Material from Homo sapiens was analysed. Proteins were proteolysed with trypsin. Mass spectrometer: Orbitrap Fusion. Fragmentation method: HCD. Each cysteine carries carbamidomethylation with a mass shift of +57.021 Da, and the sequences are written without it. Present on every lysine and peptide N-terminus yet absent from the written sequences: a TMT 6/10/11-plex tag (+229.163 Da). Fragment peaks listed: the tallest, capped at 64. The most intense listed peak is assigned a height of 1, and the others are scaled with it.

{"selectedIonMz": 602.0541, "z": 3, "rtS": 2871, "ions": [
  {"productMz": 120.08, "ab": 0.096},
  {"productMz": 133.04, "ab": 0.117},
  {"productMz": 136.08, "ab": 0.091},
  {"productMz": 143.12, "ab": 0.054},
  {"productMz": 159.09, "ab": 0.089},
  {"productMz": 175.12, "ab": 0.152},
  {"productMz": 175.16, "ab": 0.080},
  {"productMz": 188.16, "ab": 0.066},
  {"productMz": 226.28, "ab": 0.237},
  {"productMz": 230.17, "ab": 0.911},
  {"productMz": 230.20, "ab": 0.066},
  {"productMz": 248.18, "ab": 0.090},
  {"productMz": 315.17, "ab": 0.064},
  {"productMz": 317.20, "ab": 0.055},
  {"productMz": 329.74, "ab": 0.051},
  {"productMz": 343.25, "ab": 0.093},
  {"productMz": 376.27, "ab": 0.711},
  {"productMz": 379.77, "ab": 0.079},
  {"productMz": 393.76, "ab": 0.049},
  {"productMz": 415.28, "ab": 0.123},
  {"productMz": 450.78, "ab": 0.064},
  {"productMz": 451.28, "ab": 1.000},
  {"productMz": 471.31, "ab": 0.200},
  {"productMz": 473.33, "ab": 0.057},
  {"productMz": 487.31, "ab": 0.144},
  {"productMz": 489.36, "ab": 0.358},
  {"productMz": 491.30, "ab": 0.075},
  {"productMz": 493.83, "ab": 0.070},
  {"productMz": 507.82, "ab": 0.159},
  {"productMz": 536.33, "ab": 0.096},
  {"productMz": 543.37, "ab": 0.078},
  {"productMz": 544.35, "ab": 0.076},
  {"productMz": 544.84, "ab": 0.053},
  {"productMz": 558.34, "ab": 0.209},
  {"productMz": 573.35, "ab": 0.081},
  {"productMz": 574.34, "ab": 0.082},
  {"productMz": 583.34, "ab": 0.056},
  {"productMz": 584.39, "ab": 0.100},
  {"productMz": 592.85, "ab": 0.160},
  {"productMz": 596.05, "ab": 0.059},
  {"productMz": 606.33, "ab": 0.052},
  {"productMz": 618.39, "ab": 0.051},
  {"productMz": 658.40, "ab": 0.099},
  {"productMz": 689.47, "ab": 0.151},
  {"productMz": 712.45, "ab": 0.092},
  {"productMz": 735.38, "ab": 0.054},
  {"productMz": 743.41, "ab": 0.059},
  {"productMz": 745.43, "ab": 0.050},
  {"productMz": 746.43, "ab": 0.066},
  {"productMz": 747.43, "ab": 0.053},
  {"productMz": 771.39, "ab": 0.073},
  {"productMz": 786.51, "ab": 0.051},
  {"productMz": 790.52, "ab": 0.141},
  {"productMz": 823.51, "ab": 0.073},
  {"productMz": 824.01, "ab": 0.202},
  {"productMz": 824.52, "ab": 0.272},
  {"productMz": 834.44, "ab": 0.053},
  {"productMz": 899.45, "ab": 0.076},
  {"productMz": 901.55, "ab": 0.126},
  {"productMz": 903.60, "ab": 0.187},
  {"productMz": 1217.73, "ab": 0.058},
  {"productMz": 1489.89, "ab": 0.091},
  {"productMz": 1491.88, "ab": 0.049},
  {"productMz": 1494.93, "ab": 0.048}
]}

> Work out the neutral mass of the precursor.
Take the m/z, subtract 1.00728, multiply what remains by 3, and you get 1803.140 Da.

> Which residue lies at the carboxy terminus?
Residue: lysine (K).

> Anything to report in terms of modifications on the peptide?
No modifications to list.

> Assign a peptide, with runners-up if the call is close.
KAQDLTSLLK 99%

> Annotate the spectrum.
230.17	cleaved tag
329.74	b2²⁺
376.27	y1
393.76	b3²⁺
451.28	b4²⁺
489.36	y2
507.82	b5²⁺
558.34	b6²⁺
592.85	b7-H2O²⁺
596.05	precursor-H2O³⁺
658.40	b8²⁺
689.47	y4
790.52	y5
901.55	b4
903.60	y6
1217.73	y9